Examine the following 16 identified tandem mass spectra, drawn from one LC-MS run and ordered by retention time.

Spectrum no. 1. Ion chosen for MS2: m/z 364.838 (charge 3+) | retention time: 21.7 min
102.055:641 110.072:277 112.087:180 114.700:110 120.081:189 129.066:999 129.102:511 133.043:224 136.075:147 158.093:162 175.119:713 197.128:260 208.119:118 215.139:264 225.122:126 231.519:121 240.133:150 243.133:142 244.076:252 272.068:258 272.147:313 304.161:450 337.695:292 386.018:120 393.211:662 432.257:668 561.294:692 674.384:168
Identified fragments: 175.12 y1, 561.29 y4, 432.26 y3, 393.21 y6-H2O^2, 102.06 a1, 304.16 y2, 272.15 y4-H2O^2, 337.70 y5^2, 215.14 int EL-CO, 272.07 b2-H2O, 133.04 imm(C(cam)), 112.09 imm(R-NH3), 674.38 y5, 158.09 y1-NH3, 243.13 int EL, 225.12 int EL-H2O, 208.12 y3-NH3^2
Best match: EC[Carbamidomethyl]ELEKER, 99%
Calculated mass: 1091.4917 Da
From protein: Protein PRRC2C (PRRC2C, Q9Y520)
Precursor neutral mass: 1091.492 Da

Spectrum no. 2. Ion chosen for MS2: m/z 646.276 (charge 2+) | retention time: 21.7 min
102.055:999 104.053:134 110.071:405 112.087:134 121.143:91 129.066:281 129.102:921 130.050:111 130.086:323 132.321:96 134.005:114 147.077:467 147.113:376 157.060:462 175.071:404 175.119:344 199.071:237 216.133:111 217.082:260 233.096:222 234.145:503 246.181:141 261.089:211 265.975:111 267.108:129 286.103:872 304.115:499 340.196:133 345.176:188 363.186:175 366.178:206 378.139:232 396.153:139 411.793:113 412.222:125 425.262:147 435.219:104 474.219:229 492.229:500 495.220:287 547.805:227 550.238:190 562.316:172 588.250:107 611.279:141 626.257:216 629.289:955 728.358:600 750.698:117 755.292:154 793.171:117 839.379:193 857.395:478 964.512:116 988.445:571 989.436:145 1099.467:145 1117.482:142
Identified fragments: 102.06 imm(E), 629.29 y5, 129.10 y1-H2O, 286.10 b3-H2O, 728.36 y6, 988.45 y8, 234.15 y2, 492.23 y4, 304.12 b3, 857.40 y7, 147.08 a2, 157.06 b2-H2O, 110.07 imm(H), 175.07 b2, 147.11 y1, 130.09 y1-NH3, 495.22 int EVHE, 217.08 int SE, 199.07 int SE-H2O, 378.14 int HEE-H2O, 474.22 y4-H2O, 233.10 int EM-CO, 261.09 int EM, 366.18 int EVH, 550.24 y9-H2O^2, 345.18 y3-H2O, 363.19 y3, 1099.47 y9-H2O, 1117.48 y9, 611.28 y5-H2O, 396.15 int HEE, 104.05 imm(M), 267.11 int HE, 216.13 y2-H2O
Best match: SSEMEVHEESK, 99%
Calculated mass: 1290.5398 Da
From protein: Phosphatase and actin regulator 4 (PHACTR4, Q8IZ21)
Precursor neutral mass: 1290.537 Da

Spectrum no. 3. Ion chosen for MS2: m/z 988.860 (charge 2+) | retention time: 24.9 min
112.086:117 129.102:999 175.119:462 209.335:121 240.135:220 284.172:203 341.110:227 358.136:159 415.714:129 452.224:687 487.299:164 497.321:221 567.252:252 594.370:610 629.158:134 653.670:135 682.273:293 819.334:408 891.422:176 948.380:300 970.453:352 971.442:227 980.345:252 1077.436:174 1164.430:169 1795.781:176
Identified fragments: 452.22 y4, 175.12 y1, 819.33 y7, 948.38 y8, 682.27 y6, 980.35 precursor-NH3^2, 567.25 y5, 341.11 b3, 1077.44 y9, 358.14 int DNQ, 112.09 imm(R-NH3)
Best match: [Gln->pyro-Glu]-QDNQNDDSEEHDDGGYR, 99%
Calculated mass: 1975.7052 Da
From protein: tRNA:m(4)X modification enzyme TRM13 homolog (TRMT13, Q9NUP7)
Precursor neutral mass: 1975.705 Da

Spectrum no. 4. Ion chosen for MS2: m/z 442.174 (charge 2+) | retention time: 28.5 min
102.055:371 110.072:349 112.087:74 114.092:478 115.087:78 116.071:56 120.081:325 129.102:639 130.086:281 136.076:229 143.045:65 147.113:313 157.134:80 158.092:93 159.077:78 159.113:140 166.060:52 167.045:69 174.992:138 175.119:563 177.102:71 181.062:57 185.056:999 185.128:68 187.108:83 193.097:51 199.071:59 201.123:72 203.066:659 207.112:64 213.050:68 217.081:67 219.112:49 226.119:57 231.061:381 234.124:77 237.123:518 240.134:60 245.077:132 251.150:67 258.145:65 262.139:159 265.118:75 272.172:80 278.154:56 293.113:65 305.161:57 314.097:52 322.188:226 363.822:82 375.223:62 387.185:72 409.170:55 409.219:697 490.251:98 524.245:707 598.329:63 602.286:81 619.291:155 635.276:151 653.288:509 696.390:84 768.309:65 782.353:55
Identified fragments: 524.25 y4, 409.22 y3, 203.07 a2, 175.12 y1, 653.29 y5, 231.06 b2, 102.06 imm(E), 120.08 imm(F), 322.19 y2, 635.28 y5-H2O, 158.09 y1-NH3, 112.09 imm(R-NH3), 213.05 b2-H2O, 768.31 y6, 305.16 y2-NH3
Best match: DDEDSFR, 99%
Calculated mass: 882.3355 Da
From protein: 5'-3' exoribonuclease 2 (XRN2, Q9H0D6)
Precursor neutral mass: 882.333 Da

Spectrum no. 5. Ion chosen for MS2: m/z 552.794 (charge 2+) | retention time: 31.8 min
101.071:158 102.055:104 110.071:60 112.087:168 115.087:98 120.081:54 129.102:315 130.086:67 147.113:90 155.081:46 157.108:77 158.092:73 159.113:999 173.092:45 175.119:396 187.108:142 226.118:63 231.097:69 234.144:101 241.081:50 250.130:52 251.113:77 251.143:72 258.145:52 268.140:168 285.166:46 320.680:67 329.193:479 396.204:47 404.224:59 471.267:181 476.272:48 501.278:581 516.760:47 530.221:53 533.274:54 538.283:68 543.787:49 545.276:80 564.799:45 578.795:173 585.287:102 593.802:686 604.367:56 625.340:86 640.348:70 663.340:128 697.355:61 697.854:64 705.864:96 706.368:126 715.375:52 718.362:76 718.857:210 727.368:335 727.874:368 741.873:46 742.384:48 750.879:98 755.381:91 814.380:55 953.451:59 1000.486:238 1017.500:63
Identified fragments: 129.10 y1-H2O, 102.06 a1, 234.14 y2, 147.11 y1, 231.10 a2, 130.09 y1-NH3, 604.37 y5, 241.08 b2-H2O, 543.79 precursor-H2O^2, 476.27 y4
Best match: EELEKLESK, 90%
Calculated mass: 1103.5710 Da
From protein: Kinesin-like protein KIF16B (KIF16B, Q96L93)
Precursor neutral mass: 1103.573 Da

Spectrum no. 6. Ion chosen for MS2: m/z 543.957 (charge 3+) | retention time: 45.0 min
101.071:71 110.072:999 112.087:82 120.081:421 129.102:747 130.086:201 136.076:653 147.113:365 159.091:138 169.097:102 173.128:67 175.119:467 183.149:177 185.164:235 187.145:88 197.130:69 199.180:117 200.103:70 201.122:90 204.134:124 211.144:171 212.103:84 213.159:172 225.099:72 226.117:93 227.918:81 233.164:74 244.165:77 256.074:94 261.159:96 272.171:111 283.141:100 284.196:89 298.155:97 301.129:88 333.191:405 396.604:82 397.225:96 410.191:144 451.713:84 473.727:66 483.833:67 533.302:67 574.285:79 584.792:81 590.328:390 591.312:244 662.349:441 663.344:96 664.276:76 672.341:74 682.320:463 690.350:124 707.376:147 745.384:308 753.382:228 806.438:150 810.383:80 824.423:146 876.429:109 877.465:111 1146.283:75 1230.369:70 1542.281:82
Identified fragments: 136.08 imm(Y), 175.12 y1, 590.33 y6, 753.38 y7, 806.44 b7, 707.38 b6, 824.42 y8, 690.35 b6-NH3, 877.47 b8, 112.09 imm(R-NH3), 533.30 y5
Best match: KYLTSNVAYGSTGIR, 90%
Calculated mass: 1628.8522 Da
Precursor neutral mass: 1628.849 Da

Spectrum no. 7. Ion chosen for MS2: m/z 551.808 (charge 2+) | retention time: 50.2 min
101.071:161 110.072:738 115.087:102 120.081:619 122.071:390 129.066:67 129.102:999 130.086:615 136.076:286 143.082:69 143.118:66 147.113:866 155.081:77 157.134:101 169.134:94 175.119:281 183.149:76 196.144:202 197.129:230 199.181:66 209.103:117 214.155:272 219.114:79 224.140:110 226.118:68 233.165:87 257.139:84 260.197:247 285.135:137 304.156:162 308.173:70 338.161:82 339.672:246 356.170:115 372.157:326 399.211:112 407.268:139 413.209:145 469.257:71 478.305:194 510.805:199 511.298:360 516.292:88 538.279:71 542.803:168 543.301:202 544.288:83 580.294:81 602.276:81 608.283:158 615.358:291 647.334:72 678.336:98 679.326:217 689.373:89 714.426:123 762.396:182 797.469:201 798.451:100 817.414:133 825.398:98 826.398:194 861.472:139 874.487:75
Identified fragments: 129.10 y1-H2O, 147.11 y1, 110.07 imm(H), 120.08 imm(F), 130.09 y1-NH3, 372.16 b3-NH3, 615.36 y5, 214.16 a2, 260.20 y2, 339.67 b6-H2O^2, 679.33 b6-NH3, 543.30 precursor-NH3^2, 797.47 y7-CH4SO, 478.31 y4, 826.40 b7-NH3, 542.80 precursor-H2O^2, 304.16 b5-H2O^2, 101.07 a1, 608.28 b5-NH3, 413.21 b7-H2O^2, 407.27 y3, 861.47 y7, 714.43 y6, 209.10 int HA, 356.17 int HAF, 224.14 b2-H2O, 825.40 b7-H2O, 678.34 b6-H2O, 219.11 int AF, 469.26 int HAFI, 308.17 int VHA
Best match: QLM[Oxidation]VHAFIK, 99%
Calculated mass: 1101.6005 Da
From protein: Dual specificity mitogen-activated protein kinase kinase 1 (MAP2K1, Q02750)
Precursor neutral mass: 1101.601 Da

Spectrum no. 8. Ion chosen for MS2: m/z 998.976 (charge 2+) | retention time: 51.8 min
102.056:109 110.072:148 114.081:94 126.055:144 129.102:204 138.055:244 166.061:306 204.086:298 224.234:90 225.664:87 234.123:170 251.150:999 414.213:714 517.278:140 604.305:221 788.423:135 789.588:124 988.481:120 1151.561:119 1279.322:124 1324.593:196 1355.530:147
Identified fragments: 251.15 b2, 414.21 b3, 604.31 y5, 129.10 y1-H2O, 110.07 imm(H), 517.28 y4, 788.42 y7, 1151.56 y10, 102.06 imm(E)
Best match: LHYIM[Oxidation]GDYAEALSNQQK, 90%
Calculated mass: 1995.9360 Da
From protein: Clustered mitochondria protein homolog (CLUH, O75153)
Precursor neutral mass: 1995.937 Da

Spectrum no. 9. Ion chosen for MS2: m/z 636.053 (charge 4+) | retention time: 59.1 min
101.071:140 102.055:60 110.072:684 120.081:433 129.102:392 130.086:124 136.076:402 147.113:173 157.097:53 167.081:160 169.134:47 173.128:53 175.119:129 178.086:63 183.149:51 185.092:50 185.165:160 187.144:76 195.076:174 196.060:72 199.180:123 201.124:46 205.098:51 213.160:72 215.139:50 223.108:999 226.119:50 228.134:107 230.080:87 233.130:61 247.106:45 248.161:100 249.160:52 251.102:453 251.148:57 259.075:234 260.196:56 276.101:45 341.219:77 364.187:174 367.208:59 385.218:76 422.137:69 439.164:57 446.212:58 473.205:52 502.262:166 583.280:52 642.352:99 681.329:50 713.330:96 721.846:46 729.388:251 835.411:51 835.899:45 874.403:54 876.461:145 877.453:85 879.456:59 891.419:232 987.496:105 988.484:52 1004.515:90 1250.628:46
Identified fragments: 110.07 imm(H), 136.08 imm(Y), 129.10 y1-H2O, 259.08 b2-H2O, 891.42 y8, 147.11 y1, 502.26 y5, 130.09 y1-NH3, 102.06 a1, 446.21 y8^2, 874.40 b14^2, 583.28 y10^2, 473.21 b4-H2O, 835.41 y14^2
Best match: EM[Oxidation]ITMLHYDLLHHPYEPSGNK, 90%
Calculated mass: 2540.1828 Da
From protein: Cell division cycle 5-like protein (CDC5L, Q99459)
Precursor neutral mass: 2540.183 Da

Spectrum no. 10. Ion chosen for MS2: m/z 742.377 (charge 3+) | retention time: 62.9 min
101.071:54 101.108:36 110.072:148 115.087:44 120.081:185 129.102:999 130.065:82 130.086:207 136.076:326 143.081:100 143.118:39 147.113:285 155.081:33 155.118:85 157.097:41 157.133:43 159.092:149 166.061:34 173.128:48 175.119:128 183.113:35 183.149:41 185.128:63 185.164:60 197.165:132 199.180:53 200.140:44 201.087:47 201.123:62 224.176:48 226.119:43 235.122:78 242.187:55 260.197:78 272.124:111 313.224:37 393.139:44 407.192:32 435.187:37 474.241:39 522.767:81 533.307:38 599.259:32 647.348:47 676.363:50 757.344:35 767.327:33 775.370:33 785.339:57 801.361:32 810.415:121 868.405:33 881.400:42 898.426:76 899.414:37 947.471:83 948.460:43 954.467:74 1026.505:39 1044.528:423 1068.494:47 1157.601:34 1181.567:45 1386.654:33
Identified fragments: 129.10 y1-H2O, 1044.53 y8, 136.08 imm(Y), 147.11 y1, 130.09 y1-NH3, 159.09 imm(W), 110.07 imm(H), 810.42 y6, 272.12 int AAE, 143.08 int AA, 947.47 y7, 522.77 y8^2, 260.20 y2, 954.47 b8, 185.13 int IA, 785.34 int PHYNSW, 242.19 b2, 676.36 b6, 224.18 b2-H2O, 201.09 int AE, 1068.49 b9, 647.35 y5, 1181.57 b10, 393.14 int YDN, 115.09 int AA-CO, 157.13 int IA-CO, 881.40 b15-H2O^2, 474.24 y7^2, 1026.51 y8-H2O, 533.31 y4, 435.19 int AAEY, 313.22 b3, 101.11 a1, 1157.60 y9, 775.37 y12^2, 1386.65 y11, 599.26 int PHYNS
Best match: KIAAEYYDNLPHYNSWIK, 90%
Calculated mass: 2224.0953 Da
From protein: Sphingolipid delta(4)-desaturase DES1 (DEGS1, O15121)
Precursor neutral mass: 2224.109 Da

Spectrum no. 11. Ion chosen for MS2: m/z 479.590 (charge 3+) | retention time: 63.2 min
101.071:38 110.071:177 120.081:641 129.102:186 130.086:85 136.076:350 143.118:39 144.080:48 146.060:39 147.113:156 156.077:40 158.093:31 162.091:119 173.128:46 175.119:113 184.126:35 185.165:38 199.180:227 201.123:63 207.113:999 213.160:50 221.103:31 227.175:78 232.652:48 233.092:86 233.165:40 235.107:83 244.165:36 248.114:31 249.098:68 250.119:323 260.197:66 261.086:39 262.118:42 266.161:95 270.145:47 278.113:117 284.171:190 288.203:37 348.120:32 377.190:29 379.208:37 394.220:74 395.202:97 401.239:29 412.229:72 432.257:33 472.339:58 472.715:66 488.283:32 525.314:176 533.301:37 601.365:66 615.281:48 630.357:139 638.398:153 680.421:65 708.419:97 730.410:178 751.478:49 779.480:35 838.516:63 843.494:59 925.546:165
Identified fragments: 207.11 a2, 120.08 imm(F), 136.08 imm(Y), 250.12 int NY-CO, 199.18 int LL-CO, 284.17 y2, 129.10 y1-H2O, 110.07 imm(H), 525.31 y4, 925.55 y8, 147.11 y1, 638.40 y5, 278.11 int NY, 395.20 y3-NH3, 266.16 y2-H2O, 130.09 y1-NH3, 235.11 b2, 227.18 int LL, 394.22 y3-H2O, 412.23 y3, 201.12 int SL, 838.52 y7, 751.48 y6, 173.13 int SL-CO, 262.12 int FN, 101.07 imm(Q), 379.21 int IQH, 401.24 int SSLL
Best match: SFNYSSLLIQHK, 99%
Calculated mass: 1435.7460 Da
From protein: Zinc finger protein 62 homolog (ZFP62, Q8NB50)
Precursor neutral mass: 1435.748 Da

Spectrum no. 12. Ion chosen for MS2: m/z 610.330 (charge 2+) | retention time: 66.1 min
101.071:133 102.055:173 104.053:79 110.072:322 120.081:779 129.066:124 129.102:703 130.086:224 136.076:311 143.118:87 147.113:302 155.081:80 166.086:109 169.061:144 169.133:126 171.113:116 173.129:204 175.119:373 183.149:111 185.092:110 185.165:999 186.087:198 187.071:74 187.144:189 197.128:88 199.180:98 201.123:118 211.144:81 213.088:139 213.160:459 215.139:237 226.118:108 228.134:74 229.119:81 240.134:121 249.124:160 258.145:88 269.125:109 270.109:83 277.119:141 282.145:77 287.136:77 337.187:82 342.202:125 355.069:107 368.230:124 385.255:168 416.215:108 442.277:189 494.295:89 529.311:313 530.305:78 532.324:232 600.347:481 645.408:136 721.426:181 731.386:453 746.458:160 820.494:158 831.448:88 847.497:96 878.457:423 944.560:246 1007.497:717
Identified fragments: 185.17 a2, 120.08 imm(F), 1007.50 y9, 600.35 y6, 213.16 b2, 731.39 y7, 878.46 y8, 175.12 y1, 529.31 y5, 442.28 y4, 102.06 imm(E), 385.26 y3, 249.12 int EF-CO, 277.12 int EF, 342.20 b3, 368.23 y3-NH3, 201.12 int VE-CO, 183.15 int PI-CO, 211.14 int PI, 229.12 int VE, 155.08 int GP, 104.05 imm(M)
Best match: LVEFMASGPIR, 99%
Calculated mass: 1218.6431 Da
From protein: Nucleoside diphosphate kinase 6 (NME6, O75414)
Precursor neutral mass: 1218.645 Da
Apparently also in the isolation window: GQTLVVQFTVK (2+, m/z 610.36): 147.11 y1, 186.09 b2, 287.14 b3, 494.30 y4, 721.43 y6, 820.49 y7

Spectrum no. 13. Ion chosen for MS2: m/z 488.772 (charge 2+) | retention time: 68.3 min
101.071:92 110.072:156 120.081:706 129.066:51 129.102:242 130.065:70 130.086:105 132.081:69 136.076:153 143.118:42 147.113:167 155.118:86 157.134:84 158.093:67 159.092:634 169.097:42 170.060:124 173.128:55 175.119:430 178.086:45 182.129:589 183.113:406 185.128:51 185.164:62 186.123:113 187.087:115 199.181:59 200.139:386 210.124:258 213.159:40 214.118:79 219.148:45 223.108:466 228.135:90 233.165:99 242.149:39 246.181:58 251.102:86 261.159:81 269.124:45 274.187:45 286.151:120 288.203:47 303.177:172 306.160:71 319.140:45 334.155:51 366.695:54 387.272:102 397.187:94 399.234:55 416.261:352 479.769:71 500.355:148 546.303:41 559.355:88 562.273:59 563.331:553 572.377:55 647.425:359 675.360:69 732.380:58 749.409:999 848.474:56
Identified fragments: 749.41 y5, 120.08 imm(F), 159.09 imm(W), 563.33 y4, 175.12 y1, 200.14 a2, 416.26 y3, 210.12 b2-H2O, 303.18 y2, 286.15 y2-NH3, 233.17 int FL-CO, 397.19 b3-NH3, 101.07 a1, 228.14 b2, 261.16 int FL, 306.16 int WF-CO, 479.77 precursor-H2O^2, 158.09 y1-NH3, 732.38 y5-NH3, 848.47 y6, 399.23 y3-NH3, 366.70 y5-NH3^2, 334.16 int WF, 546.30 y4-NH3, 242.15 int LQ
Best match: QVWFLQR, 99%
Calculated mass: 975.5290 Da
From protein: von Willebrand factor A domain-containing protein 5B2 (VWA5B2, Q8N398)
Precursor neutral mass: 975.529 Da

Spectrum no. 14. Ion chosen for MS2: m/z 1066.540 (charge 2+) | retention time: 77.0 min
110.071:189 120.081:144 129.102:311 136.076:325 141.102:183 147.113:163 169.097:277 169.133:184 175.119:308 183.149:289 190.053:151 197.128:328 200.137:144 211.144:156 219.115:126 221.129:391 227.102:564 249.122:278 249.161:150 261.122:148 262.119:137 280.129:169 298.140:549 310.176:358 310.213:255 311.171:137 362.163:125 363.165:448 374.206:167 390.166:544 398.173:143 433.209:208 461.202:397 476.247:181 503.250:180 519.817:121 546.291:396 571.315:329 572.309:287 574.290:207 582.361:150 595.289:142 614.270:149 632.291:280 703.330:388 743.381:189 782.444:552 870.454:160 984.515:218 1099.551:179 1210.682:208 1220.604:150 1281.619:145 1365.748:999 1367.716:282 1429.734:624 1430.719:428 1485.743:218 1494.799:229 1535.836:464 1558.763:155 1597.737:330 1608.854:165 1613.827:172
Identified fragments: 1365.75 y12-CH4SO, 1429.73 y12, 298.14 b3, 390.17 int PEY, 461.20 b4, 546.29 a5, 703.33 b6, 136.08 imm(Y), 175.12 y1, 632.29 int PEYLE, 169.10 b2, 1494.80 y13-CH4SO, 984.52 b9, 433.21 a4, 574.29 b5, 141.10 a2, 503.25 int PEYL, 280.13 b3-H2O, 1558.76 y13
Best match: APEYLEPLATLQENM[Oxidation]QIR, 90%
Calculated mass: 2131.0620 Da
From protein: Breast cancer metastasis-suppressor 1-like protein (BRMS1L, Q5PSV4)
Precursor neutral mass: 2131.065 Da

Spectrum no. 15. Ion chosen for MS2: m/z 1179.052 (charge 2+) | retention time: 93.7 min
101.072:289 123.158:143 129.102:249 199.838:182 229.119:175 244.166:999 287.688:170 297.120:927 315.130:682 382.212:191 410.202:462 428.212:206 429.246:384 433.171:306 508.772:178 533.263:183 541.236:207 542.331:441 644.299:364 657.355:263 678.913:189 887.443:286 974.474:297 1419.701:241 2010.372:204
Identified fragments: 244.17 y2, 297.12 b3-H2O, 315.13 b3, 410.20 b4-H2O, 542.33 y5, 429.25 y4, 644.30 b6-H2O, 974.47 y8, 101.07 imm(Q), 657.36 y6, 129.10 y1-H2O, 1419.70 y12, 428.21 b4, 229.12 int DI
Best match: EGQLYAM[Oxidation]ELQGFWMDIGQPK, 90%
Calculated mass: 2356.0868 Da
From protein: Mannose-1-phosphate guanylyltransferase catalytic subunit beta (GMPPB, Q9Y5P6)
Precursor neutral mass: 2356.089 Da

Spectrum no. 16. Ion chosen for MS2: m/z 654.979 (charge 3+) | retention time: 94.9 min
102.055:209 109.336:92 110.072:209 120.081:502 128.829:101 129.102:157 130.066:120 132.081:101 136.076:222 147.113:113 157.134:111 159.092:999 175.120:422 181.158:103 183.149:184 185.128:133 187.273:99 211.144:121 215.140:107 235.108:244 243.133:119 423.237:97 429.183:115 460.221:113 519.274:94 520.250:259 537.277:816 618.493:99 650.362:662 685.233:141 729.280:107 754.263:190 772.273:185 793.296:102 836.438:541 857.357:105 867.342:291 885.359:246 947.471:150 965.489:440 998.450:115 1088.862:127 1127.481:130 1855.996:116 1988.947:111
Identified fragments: 159.09 imm(W), 537.28 y4, 650.36 y5, 836.44 y6, 120.08 imm(F), 965.49 y7, 175.12 y1, 867.34 b8-H2O, 520.25 y4-NH3, 885.36 b8, 102.06 a1, 110.07 imm(H), 754.26 b7-H2O, 772.27 b7, 947.47 y7-H2O, 685.23 b6, 1127.48 b10, 243.13 int LE, 998.45 b9, 215.14 int LE-CO, 423.24 y3, 519.27 y4-H2O
Best match: ESSHEDSLLEWLNTFR, 99%
Calculated mass: 1961.9119 Da
From protein: E3 ubiquitin-protein ligase RNF6 (RNF6, Q9Y252)
Precursor neutral mass: 1961.915 Da

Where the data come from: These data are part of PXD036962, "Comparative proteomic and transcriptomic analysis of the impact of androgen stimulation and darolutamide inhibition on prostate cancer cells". The sample originates from Homo sapiens. Recorded for this sample: strain: VCaP; material: prostate cancer cell line. The peptides result from digestion with trypsin. Peptides were fragmented with HCD and the spectra were recorded on Q Exactive Plus.